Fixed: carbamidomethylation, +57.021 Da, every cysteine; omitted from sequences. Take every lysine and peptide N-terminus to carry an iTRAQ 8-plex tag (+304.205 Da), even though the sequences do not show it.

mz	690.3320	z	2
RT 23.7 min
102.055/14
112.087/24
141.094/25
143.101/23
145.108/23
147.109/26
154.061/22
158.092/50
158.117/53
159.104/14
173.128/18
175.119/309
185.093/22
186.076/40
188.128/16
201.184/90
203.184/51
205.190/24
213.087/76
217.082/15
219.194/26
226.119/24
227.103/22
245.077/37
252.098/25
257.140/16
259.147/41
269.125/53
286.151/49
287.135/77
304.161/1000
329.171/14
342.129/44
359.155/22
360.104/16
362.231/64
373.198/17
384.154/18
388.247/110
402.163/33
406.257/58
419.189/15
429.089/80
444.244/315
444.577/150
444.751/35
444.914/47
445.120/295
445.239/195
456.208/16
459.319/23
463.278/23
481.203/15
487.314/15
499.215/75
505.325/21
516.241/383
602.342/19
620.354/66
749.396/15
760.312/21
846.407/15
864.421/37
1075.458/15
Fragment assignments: 175.12 (y1), 304.16 (y2), 419.19 (y3), 516.24 (y4), 760.31 (y6), 406.26 (b1), 505.33 (b2), 620.35 (b3), 749.40 (b4), 864.42 (b5), 158.09 (y1-NH3), 286.15 (y2-H2O), 287.14 (y2-NH3), 402.16 (y3-NH3), 499.22 (y4-NH3), 487.31 (b2-H2O), 602.34 (b3-H2O), 846.41 (b5-H2O), 185.09 (internal DP-CO), 213.09 (internal DP), 217.08 (internal DE-CO), 245.08 (internal DE), 342.13 (internal EDP), 360.10 (internal DED), 102.06 (immonium E), 112.09 (immonium R-NH3)
Possible peptides: {"TVDEDPDER": "99%"}
Modified residues: only the fixed ones
Elemental formula: C49[13C]7H90N15[15N]O24
Theoretical neutral mass: 1378.6519 Da
Share of listed intensity explained: 55%
Cleavages seen: 8 of 8
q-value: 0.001
Neutral mass: 1378.649 Da
Order not fixed by the main ion series: none

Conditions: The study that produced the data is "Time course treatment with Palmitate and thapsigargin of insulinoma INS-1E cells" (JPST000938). Taxon: Rattus rattus. Conditions of this sample: material: INS-1E insulinoma cells; strain: INS-1E. The enzyme used for digestion was trypsin. Precursors were fragmented using HCD; instrument: LTQ Orbitrap Velos.